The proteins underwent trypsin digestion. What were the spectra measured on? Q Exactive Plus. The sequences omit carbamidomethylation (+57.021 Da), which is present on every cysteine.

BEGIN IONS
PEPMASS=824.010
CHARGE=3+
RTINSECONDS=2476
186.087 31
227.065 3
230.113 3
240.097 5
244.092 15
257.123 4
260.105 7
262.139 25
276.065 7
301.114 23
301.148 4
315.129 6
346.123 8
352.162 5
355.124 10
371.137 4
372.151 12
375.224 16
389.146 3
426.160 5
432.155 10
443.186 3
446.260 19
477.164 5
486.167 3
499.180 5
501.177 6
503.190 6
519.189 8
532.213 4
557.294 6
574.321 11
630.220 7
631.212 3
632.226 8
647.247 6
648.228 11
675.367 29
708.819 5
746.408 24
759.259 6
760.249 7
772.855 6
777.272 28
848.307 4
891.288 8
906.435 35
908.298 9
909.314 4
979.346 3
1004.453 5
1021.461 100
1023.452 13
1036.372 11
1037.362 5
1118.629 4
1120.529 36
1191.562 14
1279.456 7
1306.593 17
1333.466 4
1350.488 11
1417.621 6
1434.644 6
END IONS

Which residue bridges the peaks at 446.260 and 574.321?
Difference 128.061, in line with glutamine (Q) (residue mass 128.059).

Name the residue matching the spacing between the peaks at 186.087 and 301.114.
A residue mass of 115.027, that of aspartate (D), matches the observed gap of 115.027.

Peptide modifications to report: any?
Nope.

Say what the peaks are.
  1021.461 y9
  1120.529 y10
  906.435 y8
  186.087 b2
  675.367 y6
  777.272 b7
  262.139 y2
  746.408 y7
  301.114 b3
  446.260 y4
  1306.593 y12
  375.224 y3
  244.092 internal QD
  1191.562 y11
  372.151 internal QQD
  1350.488 b12
  1036.372 b9
  648.228 b6
  574.321 y5
  432.155 b4
  891.288 b8-NH3
  346.123 internal SEE
  519.189 b5
  260.105 internal MQ
  760.249 b7-NH3
  630.220 b6-H2O
  1279.456 b11
  276.065 internal DC
  503.190 internal MQQD
  1434.644 y13
  1417.621 y13-NH3
  759.259 b7-H2O
  315.129 internal QDA
  501.177 b5-H2O
  557.294 y5-NH3
  772.855 y14-H2O^2
  477.164 internal MSEE
  708.819 y13-H2O^2
  257.123 internal QQ
  371.137 internal EMQ-H2O
  1333.466 b12-NH3
  301.148 internal ATQ
  443.186 internal QQDA
  230.113 internal TQ
  389.146 internal EMQ

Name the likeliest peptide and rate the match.
NADMSEEMQQDAVDCATQALDK (near certain)